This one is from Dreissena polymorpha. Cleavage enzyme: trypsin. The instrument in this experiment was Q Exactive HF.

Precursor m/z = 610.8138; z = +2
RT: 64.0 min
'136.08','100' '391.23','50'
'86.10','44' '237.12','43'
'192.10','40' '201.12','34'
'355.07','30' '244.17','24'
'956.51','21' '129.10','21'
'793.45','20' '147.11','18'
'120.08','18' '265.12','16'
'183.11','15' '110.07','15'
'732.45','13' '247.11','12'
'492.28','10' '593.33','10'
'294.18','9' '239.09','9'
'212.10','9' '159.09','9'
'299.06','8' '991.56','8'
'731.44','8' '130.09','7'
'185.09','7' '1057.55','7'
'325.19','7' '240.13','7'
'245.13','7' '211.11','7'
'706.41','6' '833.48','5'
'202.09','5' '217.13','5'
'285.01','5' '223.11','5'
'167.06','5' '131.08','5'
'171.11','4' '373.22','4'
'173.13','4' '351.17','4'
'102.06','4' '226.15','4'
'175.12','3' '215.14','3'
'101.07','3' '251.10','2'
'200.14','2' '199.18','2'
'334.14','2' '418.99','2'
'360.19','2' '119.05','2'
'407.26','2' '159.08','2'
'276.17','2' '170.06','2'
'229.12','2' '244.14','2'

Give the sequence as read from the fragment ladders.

The precursor ion at m/z 610.8138 carries charge 2+, so its neutral mass is 1219.613 Da.

Starting from water plus a proton (19.018), the y series reads from the C-terminus:
y1 147.11: +128.09 = K
y2 294.18: +147.07 = F
y3 391.23: +97.05 = P
y4 492.28: +101.05 = T
y5 593.33: +101.05 = T
y6 706.41: +113.08 = L/I
y7 793.45: +87.04 = S
y8 956.51: +163.06 = Y
y9 1057.55: +101.04 = T
Last y ion to MH+: 163.07 = Y

The matched peptide reads YTYSITTPFK and has a calculated mass of 1219.612 Da. Caveat: nothing in these steps tells L from I.

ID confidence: 99%
What each peak is: imm(Y) = 136.08, y3 = 391.23, imm(L/I) = 86.10, a2 = 237.12, int. SI = 201.12, y8 = 956.51, y1-H2O = 129.10, y7 = 793.45, y1 = 147.11, imm(F) = 120.08, b2 = 265.12, int. SI-H2O = 183.11, b2-H2O = 247.11, y4 = 492.28, y5 = 593.33, y2 = 294.18, y1-NH3 = 130.09, y9 = 1057.55, int. PF = 245.13, y6 = 706.41, int. PF-CO = 217.13, int. YS-CO = 223.11, y3-H2O = 373.22, int. SI-CO = 173.13, int. IT = 215.14, int. YS = 251.10, y2-H2O = 276.17